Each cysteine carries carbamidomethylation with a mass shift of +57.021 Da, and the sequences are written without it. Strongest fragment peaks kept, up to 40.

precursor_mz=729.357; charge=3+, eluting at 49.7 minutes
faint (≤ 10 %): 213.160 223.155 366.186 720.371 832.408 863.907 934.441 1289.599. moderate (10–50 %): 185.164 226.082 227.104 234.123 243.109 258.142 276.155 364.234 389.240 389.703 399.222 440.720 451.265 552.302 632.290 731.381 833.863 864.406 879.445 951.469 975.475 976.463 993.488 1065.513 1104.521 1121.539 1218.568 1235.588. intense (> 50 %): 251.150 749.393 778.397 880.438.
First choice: LHISPSNMANQNTPEYLEK (almost certain, 99%)
Mods: none
Intensity explained: 86%
Backbone bonds with an ion: 13 of 18
Protein's organism: Nasonia vitripennis
Observed mass: 2185.049 Da
Peak labels: 223.155 (a2) | 227.104 (internal PE) | 243.109 (internal NQ) | 251.150 (b2) | 258.142 (y2-H2O) | 276.155 (y2) | 364.234 (b3) | 389.240 (y3) | 389.703 (y6++) | 440.720 (b8++) | 451.265 (b4) | 552.302 (y4) | 632.290 (internal PEYLE) | 731.381 (b7-H2O) | 749.393 (b7) | 778.397 (y6) | 879.445 (y7) | 880.438 (b8) | 934.441 (b9-NH3) | 951.469 (b9) | 975.475 (y8-H2O) | 976.463 (y8-NH3) | 993.488 (y8) | 1065.513 (b10) | 1104.521 (y9-NH3) | 1121.539 (y9) | 1218.568 (y10-NH3) | 1235.588 (y10) | 1289.599 (b12-H2O)

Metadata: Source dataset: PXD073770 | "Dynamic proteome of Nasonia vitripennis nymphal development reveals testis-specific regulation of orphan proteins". The sample was obtained from Nasonia vitripennis. The proteins were cleaved with trypsin. These spectra were measured on Q Exactive HF.